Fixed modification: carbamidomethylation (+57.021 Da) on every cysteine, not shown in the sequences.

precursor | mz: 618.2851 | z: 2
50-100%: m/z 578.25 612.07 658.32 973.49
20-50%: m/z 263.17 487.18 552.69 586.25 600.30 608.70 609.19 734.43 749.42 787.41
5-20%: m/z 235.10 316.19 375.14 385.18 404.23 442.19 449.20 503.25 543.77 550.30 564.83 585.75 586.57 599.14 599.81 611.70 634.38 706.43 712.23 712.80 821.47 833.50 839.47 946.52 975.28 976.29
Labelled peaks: 235.10 a2, 263.17 b2, 449.20 b3, 487.18 y8²⁺, 550.30 a4, 578.25 b4, 609.19 precursor-H2O²⁺, 658.32 y6, 787.41 y7, 973.49 y8
Proposed peptide: VYWEPDEAAR
Reliability: 90%
Modified residues: none
Monoisotopic mass: 1234.5619 Da
Precursor mass error: -5.0 ppm
Explained intensity: 48%
Cleavages seen: 3 of 9
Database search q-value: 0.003
Protein: Uncharacterized protein (AB1Y20_020663, A0AB34JYP3)
Residues: 21-30
Protein's organism: Prymnesium parvum
Observed mass: 1234.556 Da

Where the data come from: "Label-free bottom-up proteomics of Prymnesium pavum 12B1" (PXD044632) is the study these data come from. Species sampled: Prymnesium parvum. Sample details: strain: 12B1; material: lyophilized cell pellet; extract: tryptic peptides (urea/SDS lysate). For digestion, trypsin was used. MS/MS on Orbitrap Fusion, fragmentation by CID. Fragment masses are of low resolution, good to about 0.5 m/z.